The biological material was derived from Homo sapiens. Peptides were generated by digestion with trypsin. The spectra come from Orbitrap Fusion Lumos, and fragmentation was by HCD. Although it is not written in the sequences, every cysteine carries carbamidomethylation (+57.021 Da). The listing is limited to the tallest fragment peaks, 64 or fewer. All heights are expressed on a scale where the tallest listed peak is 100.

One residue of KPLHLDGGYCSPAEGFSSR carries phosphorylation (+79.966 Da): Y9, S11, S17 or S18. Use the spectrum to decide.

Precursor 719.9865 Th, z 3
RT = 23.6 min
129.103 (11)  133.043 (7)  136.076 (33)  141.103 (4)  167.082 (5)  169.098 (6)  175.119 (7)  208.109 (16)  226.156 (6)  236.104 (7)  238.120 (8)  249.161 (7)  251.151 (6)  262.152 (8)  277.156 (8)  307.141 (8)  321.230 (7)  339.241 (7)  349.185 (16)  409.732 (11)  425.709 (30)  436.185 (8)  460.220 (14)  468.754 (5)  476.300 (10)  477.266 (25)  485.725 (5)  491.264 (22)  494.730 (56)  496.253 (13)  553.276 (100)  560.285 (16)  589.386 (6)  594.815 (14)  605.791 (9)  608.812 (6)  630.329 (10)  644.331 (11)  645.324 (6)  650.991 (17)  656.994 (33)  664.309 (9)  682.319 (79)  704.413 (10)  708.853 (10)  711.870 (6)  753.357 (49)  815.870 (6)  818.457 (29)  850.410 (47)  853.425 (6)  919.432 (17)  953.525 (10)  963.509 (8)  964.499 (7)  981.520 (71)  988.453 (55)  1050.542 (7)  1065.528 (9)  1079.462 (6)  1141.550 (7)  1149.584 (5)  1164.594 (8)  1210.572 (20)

b9 2+ at 491.264, b9 at 981.520 and b10 at 1141.550 can be matched with the modification on S11, but not with it on Y9. The fragment evidence, y5 at 553.276, y6 at 682.319 and y7 at 753.357, agrees with S11 but not with S17. With the modification on S11 there is a fit to y5 at 553.276, y6 at 682.319 and y7 at 753.357; with it on S18 there is not. Site: S11. Peptide: KPLHLDGGYCS(ph)PAEGFSSR.

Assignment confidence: 0.99
Peak assignments: 175.119: y1, 262.152: y2, 349.185: y3, 496.253: y4, 553.276: y5, 682.319: y6, 753.357: y7, 850.410: y8, 425.709: y8 2+, 226.156: b2, 339.241: b3, 476.300: b4, 589.386: b5, 704.413: b6, 818.457: b8, 409.732: b8 2+, 981.520: b9, 491.264: b9 2+, 1141.550: b10, 664.309: y6-H2O, 919.432: y9-H3PO4, 460.220: y9-H3PO4 2+, 1079.462: y10-H3PO4, 321.230: b3-H2O, 963.509: b9-H2O, 964.499: b9-NH3, 1210.572: b11-H3PO4, 605.791: b11-H3PO4 2+, 953.525: a9, 141.103: PA-CO internal, 169.098: PA internal, 251.151: LH internal, 133.043: imm. C(cam), 136.076: imm. Y